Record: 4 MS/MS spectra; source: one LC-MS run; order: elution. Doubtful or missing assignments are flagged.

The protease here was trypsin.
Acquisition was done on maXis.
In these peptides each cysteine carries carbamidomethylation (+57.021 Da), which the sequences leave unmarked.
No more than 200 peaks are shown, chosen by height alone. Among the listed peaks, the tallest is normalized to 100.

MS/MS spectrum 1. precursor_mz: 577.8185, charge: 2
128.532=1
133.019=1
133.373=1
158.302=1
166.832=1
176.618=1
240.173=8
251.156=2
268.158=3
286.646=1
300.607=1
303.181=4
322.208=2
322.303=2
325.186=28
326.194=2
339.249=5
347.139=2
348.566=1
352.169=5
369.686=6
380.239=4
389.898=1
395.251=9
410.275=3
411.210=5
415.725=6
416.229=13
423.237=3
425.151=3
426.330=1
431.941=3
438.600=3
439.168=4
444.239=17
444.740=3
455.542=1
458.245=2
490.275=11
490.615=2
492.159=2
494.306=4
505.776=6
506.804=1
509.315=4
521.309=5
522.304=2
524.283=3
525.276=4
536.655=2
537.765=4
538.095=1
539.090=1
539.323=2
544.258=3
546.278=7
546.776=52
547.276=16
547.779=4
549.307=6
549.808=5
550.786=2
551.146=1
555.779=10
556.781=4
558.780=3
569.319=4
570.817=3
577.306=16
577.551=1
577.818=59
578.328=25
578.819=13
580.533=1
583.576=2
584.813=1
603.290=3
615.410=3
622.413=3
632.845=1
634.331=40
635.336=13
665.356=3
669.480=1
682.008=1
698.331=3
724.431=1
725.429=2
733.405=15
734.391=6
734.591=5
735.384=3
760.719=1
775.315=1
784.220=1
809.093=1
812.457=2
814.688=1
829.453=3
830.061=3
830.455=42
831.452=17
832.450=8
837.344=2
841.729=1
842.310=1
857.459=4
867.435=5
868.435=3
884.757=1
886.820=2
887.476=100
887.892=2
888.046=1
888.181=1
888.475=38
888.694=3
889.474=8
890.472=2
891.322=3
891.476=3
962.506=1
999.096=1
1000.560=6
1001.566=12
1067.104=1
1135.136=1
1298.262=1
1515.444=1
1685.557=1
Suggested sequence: GPIGPVGSAMLR (prob. 0.99)
PTMs: none; Calculated monoisotopic mass: 1153.6278 Da; Error: -4.6 ppm; Bond coverage: 8 of 11
Interpreted peaks:
240.173: a3
325.186: b4
347.139: int(GSAM)
415.725: y8++
444.239: y9++
444.740: y9++ M+1
490.275: y4
521.309: b6
549.307: y11++
549.808: y11++ M+1
569.319: precursor-NH3++
577.818: precursor++
634.331: y6
635.336: y6 M+1
665.356: b8
733.405: y7
812.457: y8-H2O
830.455: y8
831.452: y8 M+1
832.450: y8 M+2
867.435: b10
868.435: b10 M+1
887.476: y9
962.506: b11-H2O
1000.560: y10

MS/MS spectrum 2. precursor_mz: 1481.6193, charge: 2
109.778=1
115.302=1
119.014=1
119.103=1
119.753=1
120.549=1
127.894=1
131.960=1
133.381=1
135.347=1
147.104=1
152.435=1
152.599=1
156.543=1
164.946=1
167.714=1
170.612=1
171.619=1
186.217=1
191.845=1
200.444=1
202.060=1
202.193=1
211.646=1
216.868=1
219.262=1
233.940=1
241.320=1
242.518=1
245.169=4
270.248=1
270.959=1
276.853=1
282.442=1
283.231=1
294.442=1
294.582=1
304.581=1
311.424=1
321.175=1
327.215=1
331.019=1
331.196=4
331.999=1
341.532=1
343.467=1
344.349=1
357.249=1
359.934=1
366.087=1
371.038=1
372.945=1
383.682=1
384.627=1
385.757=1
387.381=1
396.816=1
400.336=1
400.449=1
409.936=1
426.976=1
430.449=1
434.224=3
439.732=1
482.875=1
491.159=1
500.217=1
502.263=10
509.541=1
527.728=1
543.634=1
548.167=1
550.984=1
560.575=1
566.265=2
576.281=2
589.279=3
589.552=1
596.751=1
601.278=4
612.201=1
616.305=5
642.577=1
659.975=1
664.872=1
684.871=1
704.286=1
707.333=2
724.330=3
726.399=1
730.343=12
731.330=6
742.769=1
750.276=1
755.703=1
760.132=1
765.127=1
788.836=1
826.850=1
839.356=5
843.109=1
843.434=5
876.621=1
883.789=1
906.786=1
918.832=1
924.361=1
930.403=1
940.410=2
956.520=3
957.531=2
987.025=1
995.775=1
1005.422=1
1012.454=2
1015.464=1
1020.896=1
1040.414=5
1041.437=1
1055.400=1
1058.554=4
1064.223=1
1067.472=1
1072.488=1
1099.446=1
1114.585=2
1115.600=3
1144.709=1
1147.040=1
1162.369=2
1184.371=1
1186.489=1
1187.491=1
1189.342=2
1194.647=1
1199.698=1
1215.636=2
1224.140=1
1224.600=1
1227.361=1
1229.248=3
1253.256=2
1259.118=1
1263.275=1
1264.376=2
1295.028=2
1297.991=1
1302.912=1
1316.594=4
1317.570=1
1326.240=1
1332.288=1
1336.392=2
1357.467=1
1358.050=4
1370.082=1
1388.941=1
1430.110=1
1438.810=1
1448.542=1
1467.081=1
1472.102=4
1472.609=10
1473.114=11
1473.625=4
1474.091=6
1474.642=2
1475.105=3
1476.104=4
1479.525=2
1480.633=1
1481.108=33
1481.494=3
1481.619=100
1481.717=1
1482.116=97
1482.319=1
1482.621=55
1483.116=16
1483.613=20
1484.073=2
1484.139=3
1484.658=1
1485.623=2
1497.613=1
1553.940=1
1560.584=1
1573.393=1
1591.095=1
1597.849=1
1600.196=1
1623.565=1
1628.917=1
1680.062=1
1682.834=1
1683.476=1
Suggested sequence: no reliable match

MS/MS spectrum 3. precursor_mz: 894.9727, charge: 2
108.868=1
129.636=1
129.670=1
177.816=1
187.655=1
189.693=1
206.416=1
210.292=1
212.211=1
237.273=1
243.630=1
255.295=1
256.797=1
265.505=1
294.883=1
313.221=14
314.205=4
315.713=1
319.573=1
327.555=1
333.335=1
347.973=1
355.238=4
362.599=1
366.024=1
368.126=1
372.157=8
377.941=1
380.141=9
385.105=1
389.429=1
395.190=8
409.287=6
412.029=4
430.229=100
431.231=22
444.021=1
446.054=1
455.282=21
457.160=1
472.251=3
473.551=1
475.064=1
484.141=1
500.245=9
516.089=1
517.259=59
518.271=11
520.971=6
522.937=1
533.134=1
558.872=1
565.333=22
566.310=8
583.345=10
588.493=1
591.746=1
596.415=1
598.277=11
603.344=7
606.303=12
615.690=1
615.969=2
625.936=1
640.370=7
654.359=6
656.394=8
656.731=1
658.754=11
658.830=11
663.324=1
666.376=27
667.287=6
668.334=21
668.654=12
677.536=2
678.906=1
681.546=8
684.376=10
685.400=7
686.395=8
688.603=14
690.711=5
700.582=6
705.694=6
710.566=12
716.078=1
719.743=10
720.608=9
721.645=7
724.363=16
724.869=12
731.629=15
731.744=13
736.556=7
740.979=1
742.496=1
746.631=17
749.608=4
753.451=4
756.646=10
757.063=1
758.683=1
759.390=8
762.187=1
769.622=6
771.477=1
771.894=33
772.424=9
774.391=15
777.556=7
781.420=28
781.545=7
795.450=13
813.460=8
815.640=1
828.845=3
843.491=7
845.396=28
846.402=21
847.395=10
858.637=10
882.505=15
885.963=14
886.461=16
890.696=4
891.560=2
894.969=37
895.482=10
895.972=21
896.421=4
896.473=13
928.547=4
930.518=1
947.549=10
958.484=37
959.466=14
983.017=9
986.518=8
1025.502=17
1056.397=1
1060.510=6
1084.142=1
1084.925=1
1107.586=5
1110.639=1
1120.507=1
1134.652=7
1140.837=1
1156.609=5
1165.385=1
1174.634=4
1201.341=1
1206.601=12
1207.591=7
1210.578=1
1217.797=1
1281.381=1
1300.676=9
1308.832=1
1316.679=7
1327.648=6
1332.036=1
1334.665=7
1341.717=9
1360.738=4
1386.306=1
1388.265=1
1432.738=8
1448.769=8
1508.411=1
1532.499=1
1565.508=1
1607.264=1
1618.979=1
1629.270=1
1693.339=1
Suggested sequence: EVLLQTFLDNVSPGEK (prob. 0.90)
PTMs: none; Calculated monoisotopic mass: 1787.9305 Da; Error: +0.2 ppm; Bond coverage: 7 of 15
Interpreted peaks:
314.205: a3
430.229: y4
431.231: y4 M+1
455.282: b4
500.245: y5-NH3
517.259: y5
565.333: b5-H2O
566.310: b5-NH3
583.345: b5
658.830: y12-H2O++
666.376: b6-H2O
724.363: y13++
724.869: y13++ M+1
813.460: b7-H2O
845.396: y8
846.402: y8 M+1
885.963: precursor-H2O++
886.461: precursor-NH3++
894.969: precursor++
958.484: y9
1156.609: b10-NH3
1206.601: y11
1334.665: y12
1341.717: b12-H2O

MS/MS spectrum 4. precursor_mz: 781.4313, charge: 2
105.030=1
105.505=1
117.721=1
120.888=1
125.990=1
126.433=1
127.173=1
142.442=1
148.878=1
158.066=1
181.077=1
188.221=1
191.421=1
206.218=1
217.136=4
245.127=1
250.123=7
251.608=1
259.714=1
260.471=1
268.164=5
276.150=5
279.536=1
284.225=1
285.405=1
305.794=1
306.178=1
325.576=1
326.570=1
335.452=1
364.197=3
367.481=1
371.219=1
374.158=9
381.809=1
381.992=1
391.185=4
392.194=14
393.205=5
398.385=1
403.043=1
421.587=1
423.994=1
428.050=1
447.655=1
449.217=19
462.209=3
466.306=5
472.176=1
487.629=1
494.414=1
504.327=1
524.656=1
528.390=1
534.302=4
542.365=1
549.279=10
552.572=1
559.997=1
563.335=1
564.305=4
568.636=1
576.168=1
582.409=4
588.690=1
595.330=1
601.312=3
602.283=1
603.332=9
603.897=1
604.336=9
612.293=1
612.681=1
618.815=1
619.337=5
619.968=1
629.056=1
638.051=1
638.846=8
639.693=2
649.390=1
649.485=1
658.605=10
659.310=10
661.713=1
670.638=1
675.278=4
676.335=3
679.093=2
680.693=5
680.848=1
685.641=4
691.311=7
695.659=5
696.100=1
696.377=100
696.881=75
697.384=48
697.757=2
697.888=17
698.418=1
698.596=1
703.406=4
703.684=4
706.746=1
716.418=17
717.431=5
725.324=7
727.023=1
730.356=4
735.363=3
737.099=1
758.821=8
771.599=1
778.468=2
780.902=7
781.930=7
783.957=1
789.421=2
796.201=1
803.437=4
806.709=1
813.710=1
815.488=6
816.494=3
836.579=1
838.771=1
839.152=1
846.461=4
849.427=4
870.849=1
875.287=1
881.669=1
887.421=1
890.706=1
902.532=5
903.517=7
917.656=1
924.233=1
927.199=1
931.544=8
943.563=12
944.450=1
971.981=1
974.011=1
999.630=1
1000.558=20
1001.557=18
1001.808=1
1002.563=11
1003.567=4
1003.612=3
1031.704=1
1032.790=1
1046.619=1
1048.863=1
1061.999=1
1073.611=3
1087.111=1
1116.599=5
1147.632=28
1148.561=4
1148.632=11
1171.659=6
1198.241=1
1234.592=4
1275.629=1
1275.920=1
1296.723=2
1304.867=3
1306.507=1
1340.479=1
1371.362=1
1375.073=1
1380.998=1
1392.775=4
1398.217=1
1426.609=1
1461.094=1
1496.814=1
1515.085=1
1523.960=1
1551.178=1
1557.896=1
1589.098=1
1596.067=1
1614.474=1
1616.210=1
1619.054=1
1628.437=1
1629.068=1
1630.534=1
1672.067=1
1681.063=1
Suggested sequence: GLPFFGQVLLVDEK (prob. 0.99)
PTMs: none; Calculated monoisotopic mass: 1560.8552 Da; Error: -4.6 ppm; Bond coverage: 10 of 13
Interpreted peaks:
245.127: int(PF)
268.164: b3
276.150: y2
374.158: y3-NH3
391.185: y3
392.194: int(PFF)
449.217: int(PFFG)
601.312: b6-H2O
603.332: y5
638.846: y11-H2O++
696.377: y12++
696.881: y12++ M+1
697.384: y12++ M+2
697.888: y12++ M+3
698.418: y6-H2O
716.418: y6
730.356: b7-NH3
815.488: y7
816.494: y7 M+1
846.461: b8
943.563: y8
1000.558: y9
1001.557: y9 M+1
1002.563: y9 M+2
1003.567: y9 M+3
1147.632: y10
1148.632: y10 M+1